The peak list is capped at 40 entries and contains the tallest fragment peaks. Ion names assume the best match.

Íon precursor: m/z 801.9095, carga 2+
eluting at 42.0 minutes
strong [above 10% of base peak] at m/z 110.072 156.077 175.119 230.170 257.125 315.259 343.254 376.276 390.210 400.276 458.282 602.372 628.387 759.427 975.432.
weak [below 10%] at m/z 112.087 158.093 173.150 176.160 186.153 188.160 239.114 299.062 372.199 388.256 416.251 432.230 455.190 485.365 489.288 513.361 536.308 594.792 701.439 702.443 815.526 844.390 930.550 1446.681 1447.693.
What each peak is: {"y1 +R": 175.119, "y3 +QS": 390.210, "y7": 844.390, "y8 +M": 975.432, "b1 +(+229.16)-L": 343.254, "b2 +G": 400.276, "b3 +L": 513.361, "b4 +D": 628.387, "b5 +M": 759.427, "y1-NH3": 158.093, "y3-H2O": 372.199, "a1": 315.259, "a3": 485.365, "PNQD internal": 455.190, "immonium R-NH3": 112.087, "cleaved tag": 230.170}
Potential peptides:
* (+229.16)-LGLDMPNQDQSR: very strong, 99%
Precursor error: +0.6 ppm
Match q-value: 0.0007
Protein match: Pseudouridylate synthase RPUSD4, mitochondrial (Rpusd4, Q9CWX4)
Position in protein: 356-367
Taxon: Mus musculus
Neutral mass: 1601.804 Da

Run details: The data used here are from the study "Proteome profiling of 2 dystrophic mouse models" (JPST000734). Source species: Mus musculus. Conditions of this sample: strain: C57BL/6 background; material: tibialis anterior muscle; health: mixed: healthy and Duchenne muscular dystrophy models; multiplexed genotypes: wild type, mdx, mdx52 (3 mice each); fraction: IEF fraction 21. The sample was digested using trypsin. Instrument: Q Exactive (fragmentation by HCD).